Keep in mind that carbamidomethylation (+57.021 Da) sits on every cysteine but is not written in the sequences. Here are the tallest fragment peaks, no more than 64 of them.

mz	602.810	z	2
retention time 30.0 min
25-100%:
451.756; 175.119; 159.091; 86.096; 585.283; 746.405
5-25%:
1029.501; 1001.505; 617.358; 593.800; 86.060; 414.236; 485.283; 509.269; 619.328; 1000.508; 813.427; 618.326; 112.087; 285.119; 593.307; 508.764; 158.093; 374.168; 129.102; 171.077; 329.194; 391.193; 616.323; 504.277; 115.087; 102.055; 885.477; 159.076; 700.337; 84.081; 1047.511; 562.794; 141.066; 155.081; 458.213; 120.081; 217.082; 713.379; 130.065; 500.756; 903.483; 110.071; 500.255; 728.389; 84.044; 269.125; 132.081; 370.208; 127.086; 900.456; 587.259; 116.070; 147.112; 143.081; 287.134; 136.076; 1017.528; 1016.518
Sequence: WDRELISER as its M+1 isotope
How sure: high, 90%
Also possible: none in contention
PTMs: none | Formula: C52H82N16O17 | Calculated mass: 1202.6044 Da | Bond coverage: 8 of 8
Fragment annotation: {"84.044": "imm(E-H2O)", "86.096": "imm(L/I)", "102.055": "imm(E)", "112.087": "imm(R-NH3)", "158.093": "y(1)-NH3", "159.091": "imm(W)", "175.119": "y(1)", "217.082": "SE internal", "287.134": "y(2)-NH3", "374.168": "y(3)-NH3", "391.193": "y(3)", "451.756": "y(7)++", "458.213": "b(3)", "500.756": "y(8)-NH3++", "504.277": "y(4)", "509.269": "y(8)++", "587.259": "b(4)", "593.307": "p-H2O++", "593.800": "p-NH3++", "617.358": "y(5)", "700.337": "b(5)", "728.389": "y(6)-H2O", "746.405": "y(6)", "813.427": "b(6)", "885.477": "y(7)-NH3", "900.456": "b(7)", "1000.508": "y(8)-NH3", "1001.505": "a(8)", "1017.528": "y(8)", "1029.501": "b(8)"}

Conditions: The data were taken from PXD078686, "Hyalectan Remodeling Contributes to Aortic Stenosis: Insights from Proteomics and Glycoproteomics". The sample derives from Homo sapiens. Sample details: material: aortic valve leaflet; extract: 4 M guanidine hydrochloride extract (core matrisome), deglycosylated. enzyme=trypsin. Instrument = Q Exactive HF; fragmentation = HCD.